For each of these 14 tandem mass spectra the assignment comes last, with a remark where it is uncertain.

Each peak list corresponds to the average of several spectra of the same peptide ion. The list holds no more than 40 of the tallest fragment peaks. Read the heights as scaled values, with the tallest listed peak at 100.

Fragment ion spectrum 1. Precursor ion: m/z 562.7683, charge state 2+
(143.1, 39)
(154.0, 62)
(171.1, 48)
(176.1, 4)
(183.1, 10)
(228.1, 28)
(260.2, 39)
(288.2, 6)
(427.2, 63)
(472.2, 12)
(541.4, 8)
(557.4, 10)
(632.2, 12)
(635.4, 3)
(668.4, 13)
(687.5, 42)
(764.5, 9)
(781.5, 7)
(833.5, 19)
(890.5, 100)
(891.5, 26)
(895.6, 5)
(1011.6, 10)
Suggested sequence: SM(ox)GFPVDDLK (strong)
Fragment assignments: 260.2: y2 | 833.5: y7 | 890.5: y8 | 635.4: b6 | 472.2: y4-18 | 668.4: y6-18 | 891.5: y8 isotope

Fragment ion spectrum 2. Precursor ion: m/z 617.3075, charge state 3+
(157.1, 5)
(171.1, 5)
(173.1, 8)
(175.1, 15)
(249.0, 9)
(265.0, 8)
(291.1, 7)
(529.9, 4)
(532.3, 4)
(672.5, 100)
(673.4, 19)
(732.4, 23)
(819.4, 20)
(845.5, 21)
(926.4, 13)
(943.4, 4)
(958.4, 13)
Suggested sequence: VDYEGTEISLERPWR (weak)
Fragment assignments: 175.1: y1 | 943.4: y7 | 672.5: y11^2+ | 157.1: y1-18 | 926.4: y7-17

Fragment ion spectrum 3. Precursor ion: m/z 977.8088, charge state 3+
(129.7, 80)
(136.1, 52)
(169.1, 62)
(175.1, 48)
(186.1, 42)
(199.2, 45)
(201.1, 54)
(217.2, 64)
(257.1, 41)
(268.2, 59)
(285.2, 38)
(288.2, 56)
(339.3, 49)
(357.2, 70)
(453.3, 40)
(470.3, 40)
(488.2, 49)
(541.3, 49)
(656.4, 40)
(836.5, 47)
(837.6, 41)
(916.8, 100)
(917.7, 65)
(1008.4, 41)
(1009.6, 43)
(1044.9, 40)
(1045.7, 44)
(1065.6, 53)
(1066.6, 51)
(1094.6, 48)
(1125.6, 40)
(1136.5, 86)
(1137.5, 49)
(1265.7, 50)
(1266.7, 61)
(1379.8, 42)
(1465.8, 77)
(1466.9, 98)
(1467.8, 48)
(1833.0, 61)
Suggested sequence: SEASLANAVAGQ(deam)PVAVSIEAGGDNFQHYK (weak); or SEASLANAVAGQPVAVSIEAGGDN(deam)FQHYK (very weak); or SEASLANAVAGQPVAVSIEAGGDNFQ(deam)HYK (very weak)
The doubt is over which residue is modified.
Fragment assignments for the leading candidate: 836.5: y6 | 1008.4: y8 | 1065.6: y9 | 1136.5: y10 | 1265.7: y11 | 1465.8: y13 | 916.8: y17^2+ | 1009.6: y19^2+ | 1044.9: y20^2+ | 1094.6: y21^2+ | 217.2: b2 | 288.2: b3 | 488.2: b5 | 1466.9: b16 | 199.2: b2-18 | 357.2: b4-18 | 470.3: b5-18 | 541.3: b6-18 | 656.4: b7-17 | 136.1: imm Y | 1137.5: y10 isotope | 1467.8: b16 isotope

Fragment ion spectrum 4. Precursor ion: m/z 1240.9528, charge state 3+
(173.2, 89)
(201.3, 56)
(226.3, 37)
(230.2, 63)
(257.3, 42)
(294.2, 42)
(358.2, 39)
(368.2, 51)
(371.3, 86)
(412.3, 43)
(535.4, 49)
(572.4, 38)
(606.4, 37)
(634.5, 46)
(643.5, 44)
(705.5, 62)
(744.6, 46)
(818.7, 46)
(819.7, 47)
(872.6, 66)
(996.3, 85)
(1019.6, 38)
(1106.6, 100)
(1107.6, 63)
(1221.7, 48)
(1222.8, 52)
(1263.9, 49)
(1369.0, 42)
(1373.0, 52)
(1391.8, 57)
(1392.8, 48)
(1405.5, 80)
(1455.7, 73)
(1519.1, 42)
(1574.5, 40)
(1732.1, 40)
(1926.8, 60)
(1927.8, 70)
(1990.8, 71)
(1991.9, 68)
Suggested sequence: SLTQQQQVALVQGHVLPQFYSM(ox)DSFQTASNPVR (strong)
Fragment assignments: 371.3: y3 | 572.4: y5 | 643.5: y6 | 744.6: y7 | 872.6: y8 | 1019.6: y9 | 1106.6: y10 | 1221.7: y11 | 1455.7: y13 | 996.3: y17^2+ | 1369.0: y24^2+ | 201.3: b2 | 257.3: y2-17 | 412.3: b4-18 | 173.2: a2 | 1107.6: y10 isotope

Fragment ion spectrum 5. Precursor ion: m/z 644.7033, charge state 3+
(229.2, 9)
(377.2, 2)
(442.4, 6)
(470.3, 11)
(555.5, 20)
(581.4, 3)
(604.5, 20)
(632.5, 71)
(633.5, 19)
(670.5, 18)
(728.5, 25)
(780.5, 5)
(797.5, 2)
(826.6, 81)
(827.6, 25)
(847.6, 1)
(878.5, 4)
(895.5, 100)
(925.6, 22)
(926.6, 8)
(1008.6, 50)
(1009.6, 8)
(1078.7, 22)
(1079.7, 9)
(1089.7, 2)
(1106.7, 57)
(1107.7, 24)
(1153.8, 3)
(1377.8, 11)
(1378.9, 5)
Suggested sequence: RFGASIFDLVVGDVVPLK (strong)
Fragment assignments: 555.5: y5 | 670.5: y6 | 826.6: y8 | 925.6: y9 | 1153.8: y11 | 632.5: b6 | 1106.7: b10 | 1377.8: b13 | 1089.7: b10-17 | 604.5: a6 | 1078.7: a10 | 633.5: b6 isotope | 827.6: y8 isotope | 926.6: y9 isotope | 1107.7: b10 isotope | 1378.9: b13 isotope

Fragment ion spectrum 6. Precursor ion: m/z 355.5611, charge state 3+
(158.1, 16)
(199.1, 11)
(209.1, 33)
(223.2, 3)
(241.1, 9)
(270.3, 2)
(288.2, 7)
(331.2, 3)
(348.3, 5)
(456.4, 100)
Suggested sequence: RTVVIIAHR (weak)
Fragment assignments: 456.4: b4 | 158.1: y1-17 | 241.1: b2-17

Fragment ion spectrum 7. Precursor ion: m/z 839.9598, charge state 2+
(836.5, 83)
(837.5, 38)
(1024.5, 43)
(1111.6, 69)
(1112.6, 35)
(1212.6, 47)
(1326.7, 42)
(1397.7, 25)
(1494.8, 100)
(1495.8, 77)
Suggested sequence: SPPANTSSTPLQPLLR (strong)
Fragment assignments: 836.5: y7 | 1024.5: y9 | 1111.6: y10 | 1212.6: y11 | 1326.7: y12 | 1397.7: y13 | 1494.8: y14 | 837.5: y7 isotope | 1112.6: y10 isotope | 1495.8: y14 isotope

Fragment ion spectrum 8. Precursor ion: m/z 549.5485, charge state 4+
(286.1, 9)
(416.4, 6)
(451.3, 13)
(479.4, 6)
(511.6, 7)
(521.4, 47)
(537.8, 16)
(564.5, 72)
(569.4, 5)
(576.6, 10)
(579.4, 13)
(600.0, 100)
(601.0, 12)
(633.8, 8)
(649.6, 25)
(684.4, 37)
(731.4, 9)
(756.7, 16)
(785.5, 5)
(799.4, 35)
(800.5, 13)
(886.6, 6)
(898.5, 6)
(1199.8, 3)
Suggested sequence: VANLLHHTIGAAVVDYAFQR (strong)
Fragment assignments: 521.4: y4 | 684.4: y5 | 799.4: y6 | 898.5: y7 | 785.5: b7 | 886.6: b8 | 564.5: b11^2+ | 600.0: b12^2+ | 649.6: b13^2+ | 756.7: b15^2+ | 286.1: y2-17 | 800.5: y6 isotope

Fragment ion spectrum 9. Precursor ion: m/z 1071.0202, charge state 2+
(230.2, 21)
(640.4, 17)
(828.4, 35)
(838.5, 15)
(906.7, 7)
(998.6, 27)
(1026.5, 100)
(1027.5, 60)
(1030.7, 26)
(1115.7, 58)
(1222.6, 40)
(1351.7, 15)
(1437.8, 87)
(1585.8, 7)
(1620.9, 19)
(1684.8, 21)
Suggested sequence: SSGDWDAHGLPVNM(ox)TVPLTK (weak)
Fragment assignments: 1115.7: y10 | 1026.5: b10 | 1222.6: b12 | 230.2: y2-18 | 640.4: y6-18 | 838.5: b8-18 | 828.4: a8 | 1027.5: b10 isotope

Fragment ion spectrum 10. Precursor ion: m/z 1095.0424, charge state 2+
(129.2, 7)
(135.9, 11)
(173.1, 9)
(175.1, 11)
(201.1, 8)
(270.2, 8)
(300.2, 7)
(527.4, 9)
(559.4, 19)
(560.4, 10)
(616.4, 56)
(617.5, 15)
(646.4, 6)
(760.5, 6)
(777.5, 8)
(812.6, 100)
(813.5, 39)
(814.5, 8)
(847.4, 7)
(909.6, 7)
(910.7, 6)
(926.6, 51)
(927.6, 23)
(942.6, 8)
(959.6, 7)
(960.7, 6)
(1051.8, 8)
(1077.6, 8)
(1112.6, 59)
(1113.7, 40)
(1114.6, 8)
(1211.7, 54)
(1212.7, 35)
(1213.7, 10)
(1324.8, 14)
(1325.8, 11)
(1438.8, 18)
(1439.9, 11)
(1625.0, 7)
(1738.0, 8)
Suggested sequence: SISYGGGQ(deam)NIVWNPVGPTWR (moderate); or SISYGGGQN(deam)IVWNPVGPTWR (very weak)
The doubt is over which residue is modified.
Fragment assignments for the leading candidate: 175.1: y1 | 559.4: y4 | 616.4: y5 | 812.6: y7 | 926.6: y8 | 1112.6: y9 | 1211.7: y10 | 1324.8: y11 | 1438.8: y12 | 1625.0: y14 | 1051.8: y19^2+ | 201.1: b2 | 1077.6: b11 | 909.6: y8-17 | 942.6: y17-18^2+ | 270.2: b3-18 | 847.4: b9-18 | 173.1: a2 | 617.5: y5 isotope | 813.5: y7 isotope | 927.6: y8 isotope | 1113.7: y9 isotope | 1212.7: y10 isotope | 1325.8: y11 isotope | 1439.9: y12 isotope

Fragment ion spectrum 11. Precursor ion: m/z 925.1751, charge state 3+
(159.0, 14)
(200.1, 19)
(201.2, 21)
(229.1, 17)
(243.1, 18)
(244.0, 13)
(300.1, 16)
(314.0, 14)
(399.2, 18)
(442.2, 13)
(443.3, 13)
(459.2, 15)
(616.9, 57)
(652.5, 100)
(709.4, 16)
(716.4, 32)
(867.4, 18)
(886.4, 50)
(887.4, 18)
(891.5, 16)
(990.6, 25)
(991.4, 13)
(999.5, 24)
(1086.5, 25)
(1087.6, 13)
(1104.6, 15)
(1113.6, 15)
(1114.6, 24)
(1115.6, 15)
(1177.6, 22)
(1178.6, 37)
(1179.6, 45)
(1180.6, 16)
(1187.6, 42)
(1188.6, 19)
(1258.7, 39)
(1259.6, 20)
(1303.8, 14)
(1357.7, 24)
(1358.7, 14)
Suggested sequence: SVLVVAHNAVNQALVATSLGLGAEHFR (very strong)
Fragment assignments: 459.2: y3 | 716.4: y6 | 886.4: y8 | 999.5: y9 | 1086.5: y10 | 1187.6: y11 | 1258.7: y12 | 1357.7: y13 | 300.1: b3 | 399.2: b4 | 200.1: b4^2+ | 891.5: b9 | 990.6: b10 | 1104.6: b11 | 616.9: b12^2+ | 1303.8: b13 | 652.5: b13^2+ | 709.4: b14^2+ | 867.4: b26^3+ | 442.2: y3-17 | 159.0: a2 | 1179.6: y23-18^2+ or y23-17^2+ | 887.4: y8 isotope | 991.4: b10 isotope | 1188.6: y11 isotope | 1259.6: y12 isotope | 1358.7: y13 isotope

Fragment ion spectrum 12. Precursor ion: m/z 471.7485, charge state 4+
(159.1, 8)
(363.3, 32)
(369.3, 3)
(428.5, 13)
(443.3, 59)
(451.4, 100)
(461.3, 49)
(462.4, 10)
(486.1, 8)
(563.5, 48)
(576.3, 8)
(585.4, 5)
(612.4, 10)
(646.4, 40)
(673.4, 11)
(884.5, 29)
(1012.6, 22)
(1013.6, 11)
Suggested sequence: RGLFHSDAQLLADPSTR (strong)
Fragment assignments: 363.3: y3 | 646.4: y6 | 884.5: b8 | 1012.6: b9 | 563.5: b10^2+ | 1013.6: b9 isotope

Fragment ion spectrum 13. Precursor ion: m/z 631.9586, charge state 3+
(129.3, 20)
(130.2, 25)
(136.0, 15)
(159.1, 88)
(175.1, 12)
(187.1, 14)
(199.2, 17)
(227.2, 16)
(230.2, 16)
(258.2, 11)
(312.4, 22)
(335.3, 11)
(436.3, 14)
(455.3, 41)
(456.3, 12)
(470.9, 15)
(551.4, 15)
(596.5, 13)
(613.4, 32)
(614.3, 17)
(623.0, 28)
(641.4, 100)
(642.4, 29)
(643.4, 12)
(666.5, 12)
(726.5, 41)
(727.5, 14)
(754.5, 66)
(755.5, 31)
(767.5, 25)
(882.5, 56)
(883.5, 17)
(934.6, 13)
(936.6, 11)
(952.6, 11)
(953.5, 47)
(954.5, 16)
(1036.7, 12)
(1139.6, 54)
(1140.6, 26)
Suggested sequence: RSPN(deam)WIWADTDDTSTK (very strong)
Fragment assignments: 335.3: y3 | 436.3: y4 | 551.4: y5 | 666.5: y6 | 767.5: y7 | 882.5: y8 | 953.5: y9 | 1139.6: y10 | 130.2: y1-17 | 230.2: y2-18 | 227.2: b2-17 | 129.3: a1 or y1-18 | 159.1: imm W | 883.5: y8 isotope | 954.5: y9 isotope | 1140.6: y10 isotope

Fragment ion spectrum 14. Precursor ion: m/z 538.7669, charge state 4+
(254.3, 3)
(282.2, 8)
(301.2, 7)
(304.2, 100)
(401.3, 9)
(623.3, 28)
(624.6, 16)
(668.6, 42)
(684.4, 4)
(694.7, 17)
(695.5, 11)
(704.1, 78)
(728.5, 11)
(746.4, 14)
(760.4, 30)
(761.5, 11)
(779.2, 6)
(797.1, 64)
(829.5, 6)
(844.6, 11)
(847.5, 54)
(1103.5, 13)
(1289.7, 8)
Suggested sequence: VFSLLSVASTYHSHGFDER (strong)
Fragment assignments: 304.2: y2 | 623.3: y5 | 760.4: y6 | 847.5: y7 | 624.6: y10^2+ | 668.6: y11^2+ | 704.1: y12^2+ | 797.1: y14^2+ | 746.4: b7 | 401.3: y3-18 | 829.5: y7-18 | 844.6: y15-18^2+ | 728.5: b7-18 | 761.5: y6 isotope

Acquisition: The sample comes from Zea mays. MS2 fragmentation method: HCD. Fragment tolerance: 0.5 m/z.